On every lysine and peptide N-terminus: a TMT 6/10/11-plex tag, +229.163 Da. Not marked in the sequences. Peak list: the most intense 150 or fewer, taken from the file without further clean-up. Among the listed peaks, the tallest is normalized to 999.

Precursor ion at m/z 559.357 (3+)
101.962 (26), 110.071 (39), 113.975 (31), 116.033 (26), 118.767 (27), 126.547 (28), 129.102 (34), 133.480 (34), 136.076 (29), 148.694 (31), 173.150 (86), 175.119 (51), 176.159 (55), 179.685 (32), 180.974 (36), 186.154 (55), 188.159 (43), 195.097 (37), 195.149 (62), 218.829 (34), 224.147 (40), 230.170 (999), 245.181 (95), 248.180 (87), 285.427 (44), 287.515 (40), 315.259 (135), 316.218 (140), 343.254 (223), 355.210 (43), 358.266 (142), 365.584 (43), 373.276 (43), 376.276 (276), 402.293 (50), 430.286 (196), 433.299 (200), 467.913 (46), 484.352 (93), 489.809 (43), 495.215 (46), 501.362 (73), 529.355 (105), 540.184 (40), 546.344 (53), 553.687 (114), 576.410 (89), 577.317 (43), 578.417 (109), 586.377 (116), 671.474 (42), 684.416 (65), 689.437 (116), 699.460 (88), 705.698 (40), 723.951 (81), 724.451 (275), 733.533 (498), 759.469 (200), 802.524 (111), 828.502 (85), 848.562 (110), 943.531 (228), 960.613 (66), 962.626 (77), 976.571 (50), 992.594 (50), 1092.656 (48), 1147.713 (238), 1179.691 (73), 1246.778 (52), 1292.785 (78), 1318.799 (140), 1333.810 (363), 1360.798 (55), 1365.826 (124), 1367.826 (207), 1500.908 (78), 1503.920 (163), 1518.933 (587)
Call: LSVGLEDKK (confidence 99%)
PTMs: only the fixed ones
Elemental formula: C67[13C]12H137N14[15N]3O21
Observed mass: 1675.049 Da
Order taken from the database: none
What each peak is:
y1+	376.276
y2+	733.533
y3+	848.562
y6+	1147.713
y7+	1246.778
y8+	1333.810
b1+	343.254
b2+	430.286
b3+	529.355
b4+	586.377
b5+	699.460
b6+	828.502
b7+	943.531
y1-H2O+	358.266
a1+	315.259
a2+	402.293
a3+	501.362
precursor-NH3+++	553.687
tag ion	230.170

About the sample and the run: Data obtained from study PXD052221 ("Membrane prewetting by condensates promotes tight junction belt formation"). The biological material was derived from Canis lupus familiaris. Experimental condition: strain: MDCK-II. Protein digestion was performed with trypsin. Data were collected on Orbitrap Fusion Lumos.